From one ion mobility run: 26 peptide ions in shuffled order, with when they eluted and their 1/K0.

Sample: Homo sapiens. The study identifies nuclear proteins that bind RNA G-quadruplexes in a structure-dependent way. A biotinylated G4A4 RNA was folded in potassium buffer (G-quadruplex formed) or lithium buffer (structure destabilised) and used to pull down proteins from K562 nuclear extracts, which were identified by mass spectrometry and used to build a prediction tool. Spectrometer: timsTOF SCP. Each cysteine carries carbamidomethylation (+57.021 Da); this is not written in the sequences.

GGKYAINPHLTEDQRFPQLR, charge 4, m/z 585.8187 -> 1/K0 0.890, RT 22.2 min
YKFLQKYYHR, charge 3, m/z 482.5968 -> 1/K0 0.780, RT 16.1 min
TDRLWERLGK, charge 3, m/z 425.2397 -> 1/K0 0.698, RT 19.3 min
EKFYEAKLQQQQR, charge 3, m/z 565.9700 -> 1/K0 0.834, RT 14.0 min
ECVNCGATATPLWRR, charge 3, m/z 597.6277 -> 1/K0 0.882, RT 20.2 min
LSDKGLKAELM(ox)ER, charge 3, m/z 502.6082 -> 1/K0 0.813, RT 16.8 min
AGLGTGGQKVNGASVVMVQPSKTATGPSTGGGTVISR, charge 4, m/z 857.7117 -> 1/K0 1.083, RT 20.3 min
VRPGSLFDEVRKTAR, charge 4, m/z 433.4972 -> 1/K0 0.747, RT 20.2 min
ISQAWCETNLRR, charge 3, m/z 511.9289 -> 1/K0 0.792, RT 18.2 min
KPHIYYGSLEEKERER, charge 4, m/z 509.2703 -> 1/K0 0.786, RT 12.8 min
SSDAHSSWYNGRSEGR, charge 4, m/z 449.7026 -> 1/K0 0.749, RT 11.6 min
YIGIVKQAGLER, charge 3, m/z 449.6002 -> 1/K0 0.743, RT 19.9 min
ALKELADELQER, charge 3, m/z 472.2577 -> 1/K0 0.749, RT 23.7 min
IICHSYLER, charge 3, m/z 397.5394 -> 1/K0 0.738, RT 15.0 min
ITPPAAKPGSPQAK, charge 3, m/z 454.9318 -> 1/K0 0.681, RT 9.9 min
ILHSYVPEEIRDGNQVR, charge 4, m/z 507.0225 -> 1/K0 0.786, RT 19.2 min
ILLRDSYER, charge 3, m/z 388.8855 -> 1/K0 0.716, RT 16.6 min
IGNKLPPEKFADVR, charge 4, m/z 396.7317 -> 1/K0 0.757, RT 17.0 min
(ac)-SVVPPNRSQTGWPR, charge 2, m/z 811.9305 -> 1/K0 1.019, RT 22.1 min
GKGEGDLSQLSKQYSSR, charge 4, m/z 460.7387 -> 1/K0 0.773, RT 17.1 min
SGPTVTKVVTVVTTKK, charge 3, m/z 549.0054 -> 1/K0 0.813, RT 18.0 min
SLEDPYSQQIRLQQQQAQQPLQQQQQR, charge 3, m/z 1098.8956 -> 1/K0 1.041, RT 23.6 min
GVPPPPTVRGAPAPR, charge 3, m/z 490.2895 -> 1/K0 0.828, RT 15.0 min
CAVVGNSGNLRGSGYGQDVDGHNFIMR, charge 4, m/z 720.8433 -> 1/K0 0.946, RT 22.9 min
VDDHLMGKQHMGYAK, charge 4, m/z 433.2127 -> 1/K0 0.767, RT 12.8 min
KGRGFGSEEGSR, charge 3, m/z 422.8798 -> 1/K0 0.699, RT 6.2 min